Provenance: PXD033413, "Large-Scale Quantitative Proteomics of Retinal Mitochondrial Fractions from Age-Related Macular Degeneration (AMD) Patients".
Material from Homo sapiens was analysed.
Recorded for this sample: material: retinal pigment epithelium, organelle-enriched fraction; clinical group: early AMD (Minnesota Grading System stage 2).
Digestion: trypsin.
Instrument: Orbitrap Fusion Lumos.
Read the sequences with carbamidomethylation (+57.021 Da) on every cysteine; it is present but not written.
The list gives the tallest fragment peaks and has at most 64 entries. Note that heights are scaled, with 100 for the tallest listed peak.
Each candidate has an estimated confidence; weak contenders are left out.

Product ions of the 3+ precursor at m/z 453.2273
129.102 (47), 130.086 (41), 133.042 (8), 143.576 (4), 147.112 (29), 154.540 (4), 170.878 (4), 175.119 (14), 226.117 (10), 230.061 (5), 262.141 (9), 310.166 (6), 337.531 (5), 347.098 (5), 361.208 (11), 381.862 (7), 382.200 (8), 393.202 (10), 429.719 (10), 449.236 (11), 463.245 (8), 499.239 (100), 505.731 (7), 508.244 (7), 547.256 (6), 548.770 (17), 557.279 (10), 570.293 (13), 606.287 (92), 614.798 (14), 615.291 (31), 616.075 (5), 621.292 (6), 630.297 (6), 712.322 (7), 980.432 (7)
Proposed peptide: VDREERPDVDK (prob. 0.99)
Modifications: none
Monoisotopic mass: 1356.6634 Da
Backbone bonds with an ion: 6 of 10
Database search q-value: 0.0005
Source protein: Spermatogenesis-associated protein 20 (SPATA20, Q8TB22)
Order not fixed by the main ion series: V1-D2, R3-E4, E5-R6, P7-D8
Peaks accounted for: 129.102 y1-H2O; 130.086 y1-NH3; 147.112 y1; 262.141 y2; 361.208 y3; 381.862 y9+++; 382.200 y9+++ isotope; 393.202 b6++; 429.719 y7++; 499.239 b8++; 548.770 b9++; 606.287 b10++; 621.292 y10-NH3++; 980.432 b8-NH3